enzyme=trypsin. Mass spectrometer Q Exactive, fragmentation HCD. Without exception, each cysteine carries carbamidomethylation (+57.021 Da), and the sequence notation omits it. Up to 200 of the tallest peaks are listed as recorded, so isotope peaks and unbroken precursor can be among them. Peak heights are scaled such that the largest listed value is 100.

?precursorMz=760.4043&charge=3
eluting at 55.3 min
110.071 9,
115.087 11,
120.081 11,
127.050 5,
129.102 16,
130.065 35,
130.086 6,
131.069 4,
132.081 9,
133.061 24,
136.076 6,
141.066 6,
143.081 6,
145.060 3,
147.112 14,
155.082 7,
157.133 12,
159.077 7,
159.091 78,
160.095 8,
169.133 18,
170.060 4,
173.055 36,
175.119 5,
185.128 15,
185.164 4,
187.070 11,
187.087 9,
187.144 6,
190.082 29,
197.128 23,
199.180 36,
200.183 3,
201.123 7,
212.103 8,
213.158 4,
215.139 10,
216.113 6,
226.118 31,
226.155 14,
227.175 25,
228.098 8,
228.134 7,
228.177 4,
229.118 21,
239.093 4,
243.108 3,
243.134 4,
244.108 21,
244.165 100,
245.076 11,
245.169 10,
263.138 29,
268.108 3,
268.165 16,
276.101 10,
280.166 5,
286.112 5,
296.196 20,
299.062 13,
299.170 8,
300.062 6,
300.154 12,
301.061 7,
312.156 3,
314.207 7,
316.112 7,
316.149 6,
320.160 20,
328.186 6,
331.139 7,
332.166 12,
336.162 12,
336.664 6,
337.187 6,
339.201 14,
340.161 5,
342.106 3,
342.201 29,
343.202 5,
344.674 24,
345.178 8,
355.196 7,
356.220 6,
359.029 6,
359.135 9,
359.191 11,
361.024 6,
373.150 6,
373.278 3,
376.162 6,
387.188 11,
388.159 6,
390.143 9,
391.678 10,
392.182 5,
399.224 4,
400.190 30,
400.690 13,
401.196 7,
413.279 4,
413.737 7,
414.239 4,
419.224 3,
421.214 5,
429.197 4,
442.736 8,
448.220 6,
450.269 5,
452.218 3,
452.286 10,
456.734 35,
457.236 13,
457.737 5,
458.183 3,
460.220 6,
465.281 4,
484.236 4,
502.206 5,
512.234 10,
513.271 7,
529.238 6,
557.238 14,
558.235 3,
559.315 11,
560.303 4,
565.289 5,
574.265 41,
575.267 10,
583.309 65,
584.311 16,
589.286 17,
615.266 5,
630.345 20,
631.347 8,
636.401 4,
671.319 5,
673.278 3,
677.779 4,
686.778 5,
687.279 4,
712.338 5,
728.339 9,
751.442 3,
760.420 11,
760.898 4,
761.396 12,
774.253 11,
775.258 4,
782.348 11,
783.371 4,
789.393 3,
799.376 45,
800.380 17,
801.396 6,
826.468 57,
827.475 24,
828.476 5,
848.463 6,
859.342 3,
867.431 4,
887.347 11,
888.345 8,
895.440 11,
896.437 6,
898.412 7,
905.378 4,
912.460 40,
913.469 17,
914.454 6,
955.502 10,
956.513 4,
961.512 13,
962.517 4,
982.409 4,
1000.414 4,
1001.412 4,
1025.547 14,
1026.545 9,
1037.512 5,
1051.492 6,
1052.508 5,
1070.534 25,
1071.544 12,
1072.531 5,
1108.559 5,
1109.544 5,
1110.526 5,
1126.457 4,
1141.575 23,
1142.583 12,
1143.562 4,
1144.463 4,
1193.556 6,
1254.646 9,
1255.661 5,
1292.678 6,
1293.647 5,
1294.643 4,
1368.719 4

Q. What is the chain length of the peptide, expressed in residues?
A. 21 residues.

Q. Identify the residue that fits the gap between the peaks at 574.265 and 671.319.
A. Peak-to-peak difference 97.054; matches proline (P), residue mass 97.053.

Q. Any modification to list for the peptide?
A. Yes, namely oxidation on M3.

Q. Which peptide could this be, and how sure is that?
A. ALM[+15.9949]QNPQILLADEPVASLDPK - 0.99

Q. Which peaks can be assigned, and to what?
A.
  244.17 y2
  583.31 int PVASLD
  826.47 y8
  799.38 b7
  574.27 b5
  912.46 b8
  1070.53 y10
  827.48 y8 iso1
  1141.58 y11
  630.35 y6
  913.47 b8 iso1
  800.38 b7 iso1
  268.17 b3-CH4SO
  584.31 int PVASLD iso1
  129.10 y1-H2O
  185.13 b2
  557.24 b5-NH3
  339.20 int PQI
  1025.55 b9
  226.16 y2-H2O
  147.11 y1
  1071.54 y10 iso1
  332.17 b3
  157.13 a2
  1142.58 y11 iso1
  300.15 int LAD
  559.32 y5
  782.35 b7-NH3
  359.19 y3
  895.44 b8-NH3
  387.19 int ASLD
  955.50 y9
  575.27 b5 iso1
  452.29 int PQIL
  245.17 y2 iso1
  390.14 int M[+15.9949]QN
  1026.55 b9 iso1
  1254.65 y12
  631.35 y6 iso1
  413.74 y8++
  355.20 int PVAS
  316.11 int ADE
  130.09 y1-NH3
  896.44 b8-NH3 iso1
  460.22 b4
  848.46 b8-CH4SO
  316.15 int SLD
  671.32 b6
  828.48 y8 iso2
  340.16 int QNP
  414.24 y8++ iso1
  956.51 y9 iso1
  429.20 int LADE

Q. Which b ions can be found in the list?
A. b2, b3, b4, b5, b6, b7, b8 and b9.

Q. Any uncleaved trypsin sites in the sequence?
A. Count: 0.

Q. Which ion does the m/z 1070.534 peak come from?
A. m/z: 1070.534 | Ion: y10 | Description: the last 10 residues (DEPVASLDPK), charge 1+

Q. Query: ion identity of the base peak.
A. m/z 244.165 is identified as y2, representing the last 2 residues (PK), charge 1+.